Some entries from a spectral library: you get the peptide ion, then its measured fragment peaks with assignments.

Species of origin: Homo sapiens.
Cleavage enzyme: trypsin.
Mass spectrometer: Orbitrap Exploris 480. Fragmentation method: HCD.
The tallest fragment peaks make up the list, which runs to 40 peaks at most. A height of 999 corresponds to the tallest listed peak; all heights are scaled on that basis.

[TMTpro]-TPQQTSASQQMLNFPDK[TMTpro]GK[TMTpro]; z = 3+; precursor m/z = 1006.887
136.076 221
166.966 166
175.119 139
191.844 117
198.124 136
226.119 190
226.668 181
230.171 339
233.181 98
305.214 336 whole tag
307.925 117
355.180 109
362.236 243
380.219 125
388.289 125
406.263 999 b1
465.255 123
470.825 100 y3²⁺
500.773 154
508.341 154 y2
534.357 114
542.063 121
576.864 141 y5²⁺
631.375 272 b3
759.431 133 b4
940.641 226 y3
947.517 134 b6
956.446 104
992.168 120
998.609 186
1018.550 190 b7
1141.065 116
1152.720 566 y5
1299.793 147 y6
1920.997 108
2115.913 161
2388.415 209
2388.796 122
2468.978 270
2945.044 116
Reliability: secure, 99%

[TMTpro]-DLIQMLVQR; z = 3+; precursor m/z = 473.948
112.087 63 imm. R-NH3
125.770 66
155.082 63
158.093 141 y1-NH3
159.092 83
169.097 73
175.119 663 y1
184.108 61
199.071 62
217.137 99
226.662 100
226.672 91
230.170 69
231.968 75
242.096 71
269.124 80
286.151 161 y2-NH3
303.178 171 y2
305.214 141 whole tag
359.240 178
385.219 79 y3-NH3
402.246 215 y3
418.298 75
419.237 99
419.258 153
420.241 999 b1
457.239 71
505.330 215 a2
515.331 302 y4
532.342 138
533.325 745 b2
618.414 78 a3
619.373 139
646.370 265 y5
646.409 208 b3
757.401 135 y6-NH3
763.416 93
774.429 146 y6
774.479 61
1202.178 66
Reliability: secure, 99%

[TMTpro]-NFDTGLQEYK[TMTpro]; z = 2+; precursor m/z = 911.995
110.071 307
112.051 177
115.087 147
120.081 297 imm. F
136.076 297 imm. Y
138.055 133
152.057 151
155.082 138
173.150 134
175.119 542
195.113 167
197.129 169
226.665 218
228.134 182
230.171 692
232.178 299
233.180 513
242.113 124
255.145 125
289.085 155
305.215 999 whole tag
323.225 234
388.288 243
406.262 192
418.298 459
419.258 242 b1
451.320 858 y1
548.373 341
570.302 146
614.385 187 y2
634.373 395
677.342 131
681.352 462 b3
743.426 173 y3
839.421 307 b5
924.511 202 a6
952.507 206 b6
1036.546 129
1258.418 147
1599.827 175
Reliability: secure, 99%

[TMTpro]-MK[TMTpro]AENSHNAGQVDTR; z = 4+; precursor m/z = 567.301
110.071 999 imm. H
112.087 66 imm. R-NH3
115.087 50
116.071 31
136.076 35
158.092 138 y1-NH3
175.119 455 y1
186.088 80 NA internal
197.103 36
230.170 96
232.141 41
252.109 46 HN internal
259.140 87 y2-NH3
271.177 59
272.172 62
276.167 887 y2
305.215 76 whole tag
388.287 61
408.260 34 a1
434.782 61 b2²⁺
436.255 81 b1
463.283 34
464.287 55
470.302 45 b3²⁺
490.262 37 y4
507.609 51 b8³⁺
507.943 54 b8³⁺ 13C
520.824 45
534.822 109 b4²⁺
549.301 58
550.303 195
550.630 35
591.843 201 b5²⁺
621.362 66
626.357 66 b6-H2O²⁺
635.359 235 b6²⁺
675.343 137 y6
746.381 220 y7
843.393 47 y8-NH3
860.422 199 y8
Reliability: secure, 99%